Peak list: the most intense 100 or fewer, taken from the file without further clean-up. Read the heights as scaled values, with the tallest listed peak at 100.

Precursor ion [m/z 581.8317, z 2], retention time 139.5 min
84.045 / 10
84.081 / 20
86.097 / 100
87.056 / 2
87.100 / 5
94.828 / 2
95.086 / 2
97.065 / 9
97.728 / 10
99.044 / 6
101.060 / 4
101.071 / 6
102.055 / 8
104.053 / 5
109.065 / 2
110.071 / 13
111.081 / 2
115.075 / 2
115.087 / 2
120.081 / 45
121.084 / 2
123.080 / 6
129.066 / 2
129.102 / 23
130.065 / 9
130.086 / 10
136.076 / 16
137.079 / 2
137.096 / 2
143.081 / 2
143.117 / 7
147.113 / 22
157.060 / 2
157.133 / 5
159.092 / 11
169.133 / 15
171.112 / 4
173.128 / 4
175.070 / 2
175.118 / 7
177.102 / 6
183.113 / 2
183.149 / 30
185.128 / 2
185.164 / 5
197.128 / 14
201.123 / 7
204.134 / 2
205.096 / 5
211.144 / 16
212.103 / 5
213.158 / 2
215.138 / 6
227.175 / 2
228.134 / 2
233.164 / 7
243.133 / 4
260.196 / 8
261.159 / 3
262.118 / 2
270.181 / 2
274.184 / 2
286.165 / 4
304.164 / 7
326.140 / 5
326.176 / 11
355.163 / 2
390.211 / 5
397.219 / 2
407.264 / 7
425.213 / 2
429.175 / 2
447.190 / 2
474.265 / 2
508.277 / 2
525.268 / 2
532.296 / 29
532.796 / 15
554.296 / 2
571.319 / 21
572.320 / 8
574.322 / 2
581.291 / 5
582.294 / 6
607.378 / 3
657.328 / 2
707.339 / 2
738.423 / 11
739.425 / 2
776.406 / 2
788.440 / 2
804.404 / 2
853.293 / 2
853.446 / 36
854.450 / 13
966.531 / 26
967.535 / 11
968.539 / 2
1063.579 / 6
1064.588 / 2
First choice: VPLDMSLFLK (prob. 0.99)
Elemental formula: C55H91N11O14S; Calculated mass: 1161.6468 Da; Precursor mass error: +1.8 ppm; Explained intensity: 63%; Backbone bonds with an ion: 8 of 9; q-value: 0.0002; Taxon: Mus musculus
Peak annotations: imm. L/I at 86.097 | imm. F at 120.081 | y_7 at 853.446 | internal PL-CO at 183.149 | y_9++ at 532.296 | y_8 at 966.531 | y_1-H2O at 129.102 | y_1 at 147.113 | imm. K-NH3 at 84.081 | internal PL at 211.144 | a_2 at 169.133 | y_9++ isotope at 532.796 | b_2 at 197.128 | y_7 isotope at 854.450 | y_8 isotope at 967.535 | y_6 at 738.423 | y_1-NH3 at 130.086 | y_2 at 260.196 | y_3 at 407.264 | internal SL at 201.123 | internal LF-CO at 233.164 | y_9 at 1063.579 | imm. L/I isotope at 87.100 | imm. M at 104.053 | internal SL-CO at 173.128 | internal LF at 261.159 | y_5 at 607.378 | internal LDMS at 447.190 | y_6 isotope at 739.425 | imm. F isotope at 121.084 | internal PLDMSL at 657.328 | internal SL-H2O at 183.113 | y_8 2nd isotope at 968.539 | y_9 isotope at 1064.588

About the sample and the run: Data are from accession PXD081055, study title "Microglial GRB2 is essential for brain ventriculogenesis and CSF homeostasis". The analysed material came from Mus musculus. Whole brain lysed in RIPA, reduced, alkylated, chloroform/methanol precipitated, LysC/trypsin digested, C18 desalted; nanoLC (nanoACQUITY C18, 180 min gradient) on Q Exactive Plus, data-dependent top-20 HCD, label-free quantification. The peptides result from digestion with trypsin. Data were collected with HCD fragmentation on Q Exactive Plus.